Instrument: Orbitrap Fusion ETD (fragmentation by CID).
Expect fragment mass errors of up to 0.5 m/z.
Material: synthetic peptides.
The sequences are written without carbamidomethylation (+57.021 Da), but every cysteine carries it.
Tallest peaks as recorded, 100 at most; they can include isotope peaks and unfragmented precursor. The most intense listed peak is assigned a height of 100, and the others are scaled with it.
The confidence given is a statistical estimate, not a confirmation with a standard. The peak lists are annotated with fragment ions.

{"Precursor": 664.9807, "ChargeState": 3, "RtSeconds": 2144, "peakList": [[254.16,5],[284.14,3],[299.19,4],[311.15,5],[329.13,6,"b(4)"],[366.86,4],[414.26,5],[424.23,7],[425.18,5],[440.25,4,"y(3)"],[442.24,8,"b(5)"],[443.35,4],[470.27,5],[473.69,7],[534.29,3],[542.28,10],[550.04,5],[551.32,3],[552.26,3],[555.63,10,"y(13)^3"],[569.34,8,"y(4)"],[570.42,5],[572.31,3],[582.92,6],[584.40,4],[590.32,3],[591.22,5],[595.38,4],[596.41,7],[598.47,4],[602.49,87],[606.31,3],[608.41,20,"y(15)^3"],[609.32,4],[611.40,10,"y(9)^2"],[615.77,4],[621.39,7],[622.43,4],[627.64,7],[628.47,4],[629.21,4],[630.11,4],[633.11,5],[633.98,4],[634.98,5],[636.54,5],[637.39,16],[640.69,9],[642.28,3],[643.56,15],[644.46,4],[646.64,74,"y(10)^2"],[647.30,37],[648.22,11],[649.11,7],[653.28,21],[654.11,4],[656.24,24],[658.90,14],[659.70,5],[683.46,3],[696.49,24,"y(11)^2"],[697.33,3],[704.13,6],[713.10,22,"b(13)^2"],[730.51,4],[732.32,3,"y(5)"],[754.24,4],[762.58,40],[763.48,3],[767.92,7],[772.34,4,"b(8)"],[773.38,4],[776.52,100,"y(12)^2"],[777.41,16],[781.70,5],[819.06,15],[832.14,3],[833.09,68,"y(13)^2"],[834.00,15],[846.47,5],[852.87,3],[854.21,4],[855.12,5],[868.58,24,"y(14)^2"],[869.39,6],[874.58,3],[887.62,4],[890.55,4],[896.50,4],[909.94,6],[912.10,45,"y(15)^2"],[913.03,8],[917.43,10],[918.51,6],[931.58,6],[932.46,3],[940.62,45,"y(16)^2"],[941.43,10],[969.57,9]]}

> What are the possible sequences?
- LGSALCVACDLTYEHQR | 99%

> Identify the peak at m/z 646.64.
Peak m/z 646.64 -> y(10)^2: the last 10 residues (ACDLTYEHQR), charge 2+.

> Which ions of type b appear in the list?
b4, b5, b8 and b13.